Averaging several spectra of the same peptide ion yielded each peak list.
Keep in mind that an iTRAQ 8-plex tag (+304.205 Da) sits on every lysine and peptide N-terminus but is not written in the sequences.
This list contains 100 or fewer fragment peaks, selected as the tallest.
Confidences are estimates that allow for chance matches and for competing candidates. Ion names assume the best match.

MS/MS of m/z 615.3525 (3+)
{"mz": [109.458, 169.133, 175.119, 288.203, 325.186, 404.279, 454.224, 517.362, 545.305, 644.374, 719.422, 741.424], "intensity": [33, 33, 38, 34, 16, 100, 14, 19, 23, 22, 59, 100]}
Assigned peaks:
* 404.279 = b1
* 741.424 = y6
* 719.422 = b4
* 175.119 = y1
* 288.203 = y2
* 545.305 = y4
* 644.374 = y5
* 517.362 = b2
* 325.186 = internal PVQ
* 454.224 = internal PVQE
What it could be: {"VLSDVGDIPVQEIR": "99%"}
Formula: C74[13C]7H138N21[15N]O26
Explained intensity: 87%
Backbone bonds with an ion: 8 of 13
Order not shown by the fragments: S3-D4, V5-I8, Q11-E12

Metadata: Origin (species): Arabidopsis thaliana. Fragmented by HCD.